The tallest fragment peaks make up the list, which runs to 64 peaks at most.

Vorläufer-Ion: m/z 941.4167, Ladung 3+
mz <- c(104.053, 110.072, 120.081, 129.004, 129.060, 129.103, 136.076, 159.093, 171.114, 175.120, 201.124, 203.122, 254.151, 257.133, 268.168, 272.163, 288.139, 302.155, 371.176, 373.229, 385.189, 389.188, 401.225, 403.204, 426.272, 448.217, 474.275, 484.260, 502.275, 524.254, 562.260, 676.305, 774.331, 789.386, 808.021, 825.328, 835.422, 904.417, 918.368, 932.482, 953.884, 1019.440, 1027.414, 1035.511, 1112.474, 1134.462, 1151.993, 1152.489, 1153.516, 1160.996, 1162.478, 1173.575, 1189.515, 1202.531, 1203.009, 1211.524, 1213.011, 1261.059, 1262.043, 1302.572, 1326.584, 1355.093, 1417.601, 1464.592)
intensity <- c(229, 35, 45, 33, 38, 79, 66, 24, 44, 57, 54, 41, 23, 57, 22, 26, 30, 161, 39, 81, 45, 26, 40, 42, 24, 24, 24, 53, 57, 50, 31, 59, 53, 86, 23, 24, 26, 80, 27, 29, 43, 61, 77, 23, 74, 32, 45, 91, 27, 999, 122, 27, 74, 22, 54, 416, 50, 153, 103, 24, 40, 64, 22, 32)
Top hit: LGMVTPGLFAWYGSGEDDDINNGSER with a sodium ion in place of a proton (+21.982 Da); the site is not settled, probability 90%
Source protein: Outer membrane porin (DVU_0797, Q72DY2); Precursor neutral mass: 2821.228 Da
Peaks accounted for: 1161.00 y21++, 1211.52 y22++, 104.05 immonium M, 302.16 b3+, 1261.06 y23++, 1152.49 y21-NH3++, 789.39 y7+, 373.23 a4+, 904.42 y8+, 1027.41 y18++, 1112.47 y20++, 136.08 immonium Y, 1355.09 y25++, 1019.44 y9+, 676.31 y6+, 175.12 y1+, 502.28 b5+, 201.12 internal VT, 1203.01 y22-NH3++, 484.26 b5-H2O+, 120.08 immonium F, 1151.99 y21-H2O++, 171.11 b2+, 953.88 y17++, 1326.58 y24++, 401.23 b4+, 1134.46 y10+, 562.26 y5+, 288.14 internal GMV, 918.37 y16++, 389.19 internal GMVT, 825.33 y15++, 448.22 y4+, 474.28 a5+, 159.09 immonium W, 1202.53 y22-H2O++, 268.17 internal PGL

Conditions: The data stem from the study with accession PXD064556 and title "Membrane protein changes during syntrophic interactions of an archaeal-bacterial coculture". The study's record names Nitratidesulfovibrio vulgaris str. Hildenborough and Methanococcus maripaludis S2. Recorded for this sample: material: whole cells; medium: CCMA medium, anaerobic, 37 °C; time: stationary phase. Digest: trypsin. How were the spectra acquired? On Orbitrap Exploris 480, using HCD.